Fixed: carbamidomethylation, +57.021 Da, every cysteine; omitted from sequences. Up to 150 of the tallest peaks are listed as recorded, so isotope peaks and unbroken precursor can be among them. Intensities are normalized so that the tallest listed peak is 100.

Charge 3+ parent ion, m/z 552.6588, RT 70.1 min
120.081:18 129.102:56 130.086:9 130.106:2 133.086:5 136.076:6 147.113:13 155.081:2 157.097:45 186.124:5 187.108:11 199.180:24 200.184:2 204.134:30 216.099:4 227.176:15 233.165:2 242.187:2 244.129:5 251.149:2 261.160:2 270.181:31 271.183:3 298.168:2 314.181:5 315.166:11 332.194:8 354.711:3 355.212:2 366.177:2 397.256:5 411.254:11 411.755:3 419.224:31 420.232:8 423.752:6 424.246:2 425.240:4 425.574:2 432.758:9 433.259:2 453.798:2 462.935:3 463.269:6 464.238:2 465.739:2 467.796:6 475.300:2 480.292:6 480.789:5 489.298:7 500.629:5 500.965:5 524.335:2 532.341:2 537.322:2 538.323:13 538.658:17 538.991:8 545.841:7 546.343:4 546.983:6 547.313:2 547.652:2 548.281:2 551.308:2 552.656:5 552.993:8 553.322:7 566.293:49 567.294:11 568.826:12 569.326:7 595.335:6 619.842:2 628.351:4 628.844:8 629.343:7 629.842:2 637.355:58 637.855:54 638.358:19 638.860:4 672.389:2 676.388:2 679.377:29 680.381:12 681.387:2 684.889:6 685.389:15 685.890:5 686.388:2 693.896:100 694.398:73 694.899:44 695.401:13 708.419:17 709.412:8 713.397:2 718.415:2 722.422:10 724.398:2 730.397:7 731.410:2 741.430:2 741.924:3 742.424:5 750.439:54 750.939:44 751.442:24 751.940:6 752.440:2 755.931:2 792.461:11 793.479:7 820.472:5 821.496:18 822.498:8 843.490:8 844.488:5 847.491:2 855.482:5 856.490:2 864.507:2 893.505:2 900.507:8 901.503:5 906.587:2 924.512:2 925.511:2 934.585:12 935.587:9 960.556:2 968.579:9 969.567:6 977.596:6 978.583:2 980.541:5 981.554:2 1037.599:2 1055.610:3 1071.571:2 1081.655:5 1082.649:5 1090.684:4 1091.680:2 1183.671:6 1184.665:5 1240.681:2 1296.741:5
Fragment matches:
y1	147.113
y2	204.134
y3	332.194
y4	419.224
y5	566.293
y6	679.377
y7	792.461
y8	893.505
y9	980.541
y10^2	568.826
y11^2	637.355
y11^3	425.240
y12^2	693.896
y12^3	462.935
y13^2	750.439
y13^3	500.629
b1	157.097
b2	270.181
b7	864.507
b7^2	432.758
b8	977.596
b8^2	489.298
b9^2	545.841
y1-NH3	130.086
y2-H2O	186.124
y2-NH3	187.108
y3-H2O	314.181
y3-NH3	315.166
y5-H2O	548.281
y11-H2O^2	628.351
y11-NH3^2	628.844
y12-H2O^2	684.889
y12-NH3^2	685.389
y13-H2O^2	741.430
y13-NH3^2	741.924
b7-H2O^2	423.752
b7-NH3^2	424.246
b8-NH3	960.556
b8-H2O^2	480.292
b9-NH3^2	537.322
a1	129.102
a2	242.187
precursor-NH3^3	546.983
precursor^3	552.656
int. LL-CO	199.180
int. SQ	216.099
int. LL	227.176
int. LF-CO	233.165
int. LH	251.149
int. LF	261.160
F immonium	120.081
a1 iso1	130.106
int. LL-CO iso1	200.184
b2 iso1	271.183
y11^3 iso1	425.574
b7^2 iso1	433.259
b8-H2O^2 iso1	480.789
y13^3 iso1	500.965
b9^2 iso1	546.343
precursor-NH3^3 iso1	547.313
precursor-NH3^3 iso2	547.652
precursor^3 iso1	552.993
y5 iso1	567.294
y10^2 iso1	569.326
y11-NH3^2 iso1	629.343
y11-NH3^2 iso2	629.842
y11^2 iso1	637.855
y11^2 iso2	638.358
y11^2 iso3	638.860
y6 iso1	680.381
y6 iso2	681.387
y12-NH3^2 iso1	685.890
y12-NH3^2 iso2	686.388
y12^2 iso1	694.398
y12^2 iso2	694.899
y12^2 iso3	695.401
y13-NH3^2 iso1	742.424
y13^2 iso1	750.939
y13^2 iso2	751.442
y13^2 iso3	751.940
Peptide candidates:
* (carb)-LLLHRSTLLFSQGK - near certain
Formula: C75H126N22O20
Precursor error: +1.6 ppm
Intensity explained: 76%
Bond coverage: 13 of 13
Protein: General transcription factor 3C polypeptide 3 (GTF3C3, Q9Y5Q9)
Order not shown by the fragments: none

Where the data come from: Source species: Homo sapiens. Sample details: strain: U2OS; treatment: hydroxyurea; time: 24 h; extract: His10-SUMO-2 conjugate purification (denaturing). Cleaved with trypsin. Ions fragmented via HCD.